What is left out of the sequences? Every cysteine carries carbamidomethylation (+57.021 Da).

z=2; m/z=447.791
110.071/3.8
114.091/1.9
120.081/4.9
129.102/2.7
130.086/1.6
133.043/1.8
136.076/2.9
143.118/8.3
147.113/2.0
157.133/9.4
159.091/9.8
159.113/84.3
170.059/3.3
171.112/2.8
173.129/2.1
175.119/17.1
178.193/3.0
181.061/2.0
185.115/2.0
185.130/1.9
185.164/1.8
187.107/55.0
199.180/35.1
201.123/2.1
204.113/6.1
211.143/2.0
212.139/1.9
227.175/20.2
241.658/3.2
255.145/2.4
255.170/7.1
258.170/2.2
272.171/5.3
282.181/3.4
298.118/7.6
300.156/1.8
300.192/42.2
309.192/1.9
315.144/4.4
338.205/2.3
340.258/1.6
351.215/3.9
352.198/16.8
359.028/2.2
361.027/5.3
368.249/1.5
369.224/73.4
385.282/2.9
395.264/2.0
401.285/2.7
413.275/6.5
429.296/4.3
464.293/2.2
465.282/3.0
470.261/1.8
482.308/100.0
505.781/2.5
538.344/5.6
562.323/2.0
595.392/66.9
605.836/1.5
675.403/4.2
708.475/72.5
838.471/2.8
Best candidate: SVLILPPR - 99%
Molecular formula: C42H75N11O10 | Monoisotopic mass: 893.5698 Da | Bond coverage: 6 of 7 | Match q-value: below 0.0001 | Species: Homo sapiens | Observed mass: 893.567 Da | Order taken from the database: S1-V2
Fragment matches:
175.119  y1 +R
272.171  y2 +P
369.224  y3 +P
482.308  y4 +L
241.658  y4²⁺
595.392  y5 +I
708.475  y6 +L
187.107  b2 +SV
300.192  b3 +L
413.275  b4 +I
255.145  y2-NH3
351.215  y3-H2O
352.198  y3-NH3
465.282  y4-NH3
282.181  b3-H2O
395.264  b4-H2O
159.113  a2
385.282  a4
199.180  int. LI-CO
211.143  int. LP
227.175  int. LI
340.258  int. LIL

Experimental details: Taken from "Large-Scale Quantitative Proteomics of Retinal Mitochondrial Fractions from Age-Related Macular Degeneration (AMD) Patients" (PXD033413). The biological material was derived from Homo sapiens. Experimental condition: material: retinal pigment epithelium, organelle-enriched fraction; clinical group: early AMD (Minnesota Grading System stage 2). Proteolysis: trypsin. Spectra were acquired on Orbitrap Fusion Lumos.